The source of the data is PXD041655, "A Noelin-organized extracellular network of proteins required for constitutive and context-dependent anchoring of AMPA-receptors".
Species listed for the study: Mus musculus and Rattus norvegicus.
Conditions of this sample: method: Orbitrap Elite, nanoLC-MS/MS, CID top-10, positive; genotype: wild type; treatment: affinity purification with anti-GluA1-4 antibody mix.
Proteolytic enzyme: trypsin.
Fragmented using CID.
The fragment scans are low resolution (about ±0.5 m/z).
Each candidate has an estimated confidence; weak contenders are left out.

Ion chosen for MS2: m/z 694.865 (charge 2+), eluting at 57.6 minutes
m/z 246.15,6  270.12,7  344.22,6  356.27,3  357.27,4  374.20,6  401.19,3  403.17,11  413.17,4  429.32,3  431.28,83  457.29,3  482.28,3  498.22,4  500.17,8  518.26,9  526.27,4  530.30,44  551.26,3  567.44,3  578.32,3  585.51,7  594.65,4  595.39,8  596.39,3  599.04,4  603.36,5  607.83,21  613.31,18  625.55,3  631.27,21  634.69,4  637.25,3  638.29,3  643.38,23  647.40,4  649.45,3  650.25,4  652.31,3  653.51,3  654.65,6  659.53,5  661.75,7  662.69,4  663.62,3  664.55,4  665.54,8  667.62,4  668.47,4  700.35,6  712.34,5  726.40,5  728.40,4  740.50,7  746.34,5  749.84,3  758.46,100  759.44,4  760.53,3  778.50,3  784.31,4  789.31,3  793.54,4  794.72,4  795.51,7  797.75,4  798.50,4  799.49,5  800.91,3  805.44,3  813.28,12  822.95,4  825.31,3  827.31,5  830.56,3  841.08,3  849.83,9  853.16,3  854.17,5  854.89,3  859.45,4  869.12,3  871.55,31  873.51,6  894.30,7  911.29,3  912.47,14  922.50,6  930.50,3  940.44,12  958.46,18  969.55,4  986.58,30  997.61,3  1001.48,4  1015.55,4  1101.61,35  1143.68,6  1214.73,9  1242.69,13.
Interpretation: SSLDDLS[Formyl]IVGQVK
How sure: 0.90
Also possible: none
Elemental formula: C59H101N15O23
Calculated monoisotopic mass: 1387.7195 Da
Bond coverage: 11 of 12
Stretches of unproven order: none
Annotated peaks:
m/z 246.15: y2
m/z 270.12: b3-H2O
m/z 356.27: y3-H2O
m/z 357.27: y3-NH3
m/z 374.20: y3
m/z 403.17: b4
m/z 431.28: y4
m/z 500.17: b5-H2O
m/z 518.26: b5
m/z 530.30: y5
m/z 603.36: a6
m/z 607.83: y11^2
m/z 613.31: b6-H2O
m/z 631.27: b6
m/z 643.38: y6
m/z 728.40: b7-H2O
m/z 740.50: y7-H2O
m/z 746.34: b7
m/z 758.46: y7
m/z 759.44: y7 13C
m/z 859.45: b8
m/z 871.55: y8
m/z 930.50: a9
m/z 940.44: b9-H2O
m/z 958.46: b9
m/z 969.55: y9-NH3
m/z 986.58: y9
m/z 1015.55: b10
m/z 1101.61: y10
m/z 1143.68: b11
m/z 1214.73: y11
m/z 1242.69: b12